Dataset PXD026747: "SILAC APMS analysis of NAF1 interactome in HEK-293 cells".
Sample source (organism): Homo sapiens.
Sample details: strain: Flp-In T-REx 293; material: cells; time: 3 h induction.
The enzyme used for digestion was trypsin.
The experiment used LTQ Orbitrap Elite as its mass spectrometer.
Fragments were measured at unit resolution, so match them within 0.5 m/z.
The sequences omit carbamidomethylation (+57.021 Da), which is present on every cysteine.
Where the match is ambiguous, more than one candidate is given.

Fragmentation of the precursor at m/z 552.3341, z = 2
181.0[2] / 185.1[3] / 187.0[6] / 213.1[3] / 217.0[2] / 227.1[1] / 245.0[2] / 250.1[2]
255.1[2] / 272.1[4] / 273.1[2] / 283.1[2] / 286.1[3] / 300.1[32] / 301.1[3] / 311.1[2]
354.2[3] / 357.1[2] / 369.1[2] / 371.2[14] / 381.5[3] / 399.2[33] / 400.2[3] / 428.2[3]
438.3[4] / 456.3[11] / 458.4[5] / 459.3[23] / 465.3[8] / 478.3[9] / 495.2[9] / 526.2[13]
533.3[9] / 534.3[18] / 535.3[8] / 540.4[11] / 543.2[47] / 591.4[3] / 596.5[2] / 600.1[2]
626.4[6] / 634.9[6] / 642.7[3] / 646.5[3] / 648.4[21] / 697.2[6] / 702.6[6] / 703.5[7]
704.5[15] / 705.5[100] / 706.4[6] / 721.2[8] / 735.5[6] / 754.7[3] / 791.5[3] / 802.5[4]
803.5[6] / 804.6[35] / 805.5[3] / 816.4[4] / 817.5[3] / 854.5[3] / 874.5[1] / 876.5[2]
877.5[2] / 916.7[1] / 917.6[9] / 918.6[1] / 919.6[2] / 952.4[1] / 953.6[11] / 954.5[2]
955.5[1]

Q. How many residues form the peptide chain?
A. 11 residues long.

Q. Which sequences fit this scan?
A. GELVGGLDIVK(+4.03)
Confidence in the match: 0.99
Not ruled out: none in contention

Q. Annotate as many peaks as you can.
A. 478.3 [y4] | 591.4 [y5] | 648.4 [y6] | 705.5 [y7] | 804.6 [y8] | 917.6 [y9] | 459.3 [y9²⁺] | 187.0 [b2] | 300.1 [b3] | 399.2 [b4] | 456.3 [b5] | 626.4 [b7] | 854.5 [b9] | 953.6 [b10] | 438.3 [b5-H2O] | 495.2 [b6-H2O] | 272.1 [a3] | 371.2 [a4] | 428.2 [a5] | 543.2 [p-H2O²⁺] | 400.2 [b4 iso1] | 706.4 [y7 iso1] | 805.5 [y8 iso1] | 918.6 [y9 iso1] | 954.5 [b10 iso1]